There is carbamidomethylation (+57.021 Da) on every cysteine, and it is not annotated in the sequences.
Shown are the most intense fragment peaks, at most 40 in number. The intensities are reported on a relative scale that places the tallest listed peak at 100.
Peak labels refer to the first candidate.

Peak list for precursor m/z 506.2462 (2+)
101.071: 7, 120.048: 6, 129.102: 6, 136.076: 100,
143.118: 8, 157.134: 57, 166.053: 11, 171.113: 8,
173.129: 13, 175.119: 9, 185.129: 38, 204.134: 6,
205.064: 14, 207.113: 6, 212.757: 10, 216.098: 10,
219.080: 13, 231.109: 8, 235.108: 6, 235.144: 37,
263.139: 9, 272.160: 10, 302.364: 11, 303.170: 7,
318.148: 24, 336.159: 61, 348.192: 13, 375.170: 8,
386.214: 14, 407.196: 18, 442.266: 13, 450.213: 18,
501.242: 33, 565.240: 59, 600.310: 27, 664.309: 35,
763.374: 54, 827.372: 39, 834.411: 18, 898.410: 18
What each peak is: y1 +R 175.119, y3 +QM[Oxidation] 450.213, y4 +D 565.240, y5 +V 664.309, y6 +Y 827.372, y7 +A 898.410, b2 +LA 185.129, b3 +Y 348.192, y3-CH4SO 386.214, y4-CH4SO 501.242, y5-CH4SO 600.310, y6-CH4SO 763.374, y7-CH4SO 834.411, a2 157.134, int(AY-CO) 207.113, int(AY) 235.108, int(YV-CO) 235.144, int(YV) 263.139, imm(Q) 101.071, imm(Y) 136.076
Possible sequences: {"LAYVDQM[Oxidation]R": 0.90}
Bonds covered: 6 of 7 | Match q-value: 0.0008 | Source protein: Energy-dependent translational throttle protein EttA (ettA, A0A378K2R6) | Residues: 390-397 | Measured neutral mass: 1010.478 Da

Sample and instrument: Species sampled: Legionella pneumophila. The proteins had been digested by trypsin. Recorded with HCD fragmentation (instrument: Q Exactive).